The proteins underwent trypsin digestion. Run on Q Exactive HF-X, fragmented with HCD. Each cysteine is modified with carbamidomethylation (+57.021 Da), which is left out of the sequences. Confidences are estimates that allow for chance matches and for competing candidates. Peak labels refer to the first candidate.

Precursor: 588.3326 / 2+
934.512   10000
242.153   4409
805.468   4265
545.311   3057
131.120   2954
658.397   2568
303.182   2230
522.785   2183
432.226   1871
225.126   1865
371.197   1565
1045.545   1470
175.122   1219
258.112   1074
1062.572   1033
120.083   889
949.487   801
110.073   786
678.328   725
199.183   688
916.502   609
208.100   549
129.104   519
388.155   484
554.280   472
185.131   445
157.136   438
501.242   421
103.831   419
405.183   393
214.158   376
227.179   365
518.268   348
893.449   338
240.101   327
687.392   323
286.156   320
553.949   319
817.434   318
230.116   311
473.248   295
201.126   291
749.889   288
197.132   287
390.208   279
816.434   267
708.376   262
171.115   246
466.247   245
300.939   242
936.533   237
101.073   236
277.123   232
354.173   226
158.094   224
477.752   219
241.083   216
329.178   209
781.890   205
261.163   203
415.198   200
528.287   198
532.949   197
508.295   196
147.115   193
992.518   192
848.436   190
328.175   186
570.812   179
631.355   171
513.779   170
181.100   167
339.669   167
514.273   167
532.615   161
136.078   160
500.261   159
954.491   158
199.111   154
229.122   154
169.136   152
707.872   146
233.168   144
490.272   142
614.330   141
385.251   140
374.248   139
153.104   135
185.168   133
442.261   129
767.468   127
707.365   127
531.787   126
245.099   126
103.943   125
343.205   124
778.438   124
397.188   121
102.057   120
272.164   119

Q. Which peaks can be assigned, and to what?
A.
175.122  y1 +R
303.182  y2 +Q
432.226  y3 +E
545.311  y4 +L
658.397  y5 +L
805.468  y6 +F
934.512  y7 +E
1062.572  y8 +Q
531.787  y8^2
242.153  b2 +IQ
371.197  b3 +E
518.268  b4 +F
631.355  b5 +L
158.094  y1-NH3
286.156  y2-NH3
415.198  y3-NH3
528.287  y4-NH3
916.502  y7-H2O
1045.545  y8-NH3
522.785  y8-H2O^2
225.126  b2-NH3
354.173  b3-NH3
500.261  b4-H2O
501.242  b4-NH3
614.330  b5-NH3
214.158  a2
343.205  a3
490.272  a4
199.183  internal-LL-CO
227.179  internal-LL
230.116  internal-QE-CO
233.168  internal-FL-CO
240.101  internal-QE-H2O
258.112  internal-QE
261.163  internal-FL
277.123  internal-EF
374.248  internal-FLL
390.208  internal-EFL
405.183  internal-QEF
101.073  imm(Q)
102.057  imm(E)
120.083  imm(F)

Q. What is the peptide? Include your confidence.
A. IQEFLLEQR
Confidence in the match: near certain, 99%

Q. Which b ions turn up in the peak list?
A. b2, b3, b4 and b5.

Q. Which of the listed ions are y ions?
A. y1, y2, y3, y4, y5, y6, y7 and y8.

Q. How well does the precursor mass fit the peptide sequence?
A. Compared with the calculated m/z (588.3246), the error amounts to +13.6 ppm.

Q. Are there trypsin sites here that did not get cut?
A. Missed cleavages: none.